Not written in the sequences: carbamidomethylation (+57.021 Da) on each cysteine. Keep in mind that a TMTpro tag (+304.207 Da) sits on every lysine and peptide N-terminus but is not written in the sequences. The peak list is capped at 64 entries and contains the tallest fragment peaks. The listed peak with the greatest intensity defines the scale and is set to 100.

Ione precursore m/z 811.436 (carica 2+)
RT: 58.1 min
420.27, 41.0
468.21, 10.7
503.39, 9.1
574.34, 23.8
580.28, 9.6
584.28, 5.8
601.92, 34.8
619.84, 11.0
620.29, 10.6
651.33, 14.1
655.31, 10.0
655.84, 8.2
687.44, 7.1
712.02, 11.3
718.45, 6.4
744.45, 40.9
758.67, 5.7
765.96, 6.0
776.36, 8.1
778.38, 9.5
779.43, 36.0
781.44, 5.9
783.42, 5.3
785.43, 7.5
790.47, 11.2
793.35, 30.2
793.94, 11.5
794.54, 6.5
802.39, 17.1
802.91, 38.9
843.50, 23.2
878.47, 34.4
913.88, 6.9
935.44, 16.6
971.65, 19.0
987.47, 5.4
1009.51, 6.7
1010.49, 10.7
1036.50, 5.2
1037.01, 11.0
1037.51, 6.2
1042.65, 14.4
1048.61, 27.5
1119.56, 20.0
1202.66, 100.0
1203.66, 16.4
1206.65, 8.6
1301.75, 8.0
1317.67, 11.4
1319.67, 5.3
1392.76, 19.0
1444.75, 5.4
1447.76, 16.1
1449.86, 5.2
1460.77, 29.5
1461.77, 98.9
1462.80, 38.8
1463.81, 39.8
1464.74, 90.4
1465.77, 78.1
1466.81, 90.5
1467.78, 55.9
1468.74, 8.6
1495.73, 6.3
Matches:
  DCAQVGIASIQR (confident)
Mods: only the fixed ones; Formula: C61[13C]7H117N19[15N]2O22S; Monoisotopic mass: 1620.8578 Da; Protein: Bifunctional protein FolD (folD, A0ABY3WE65); Protein positions: 56-67; Precursor neutral mass: 1620.857 Da; Residues whose order the peaks leave open: none
Annotated peaks:
420.27 b1
503.39 y4
574.34 y5
580.28 b2
601.92 y11²⁺
651.33 b3
687.44 y6
744.45 y7
779.43 b4
802.91 parent-H2O²⁺
843.50 y8
878.47 b5
935.44 b6
971.65 y9
1042.65 y10
1048.61 b7
1119.56 b8
1202.66 y11
1203.66 y11 M+1
1206.65 b9
1301.75 b10-H2O
1319.67 b10
1447.76 b11

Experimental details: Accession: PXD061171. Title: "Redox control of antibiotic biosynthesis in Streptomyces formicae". Derived from Streptomyces formicae. Experimental condition: material: whole-cell biomass; medium: SFM agar; time: 5 days growth. Digestion: trypsin. Instrument = Orbitrap Eclipse; fragmentation = CID. Fragment masses are of low resolution, good to about 0.5 m/z.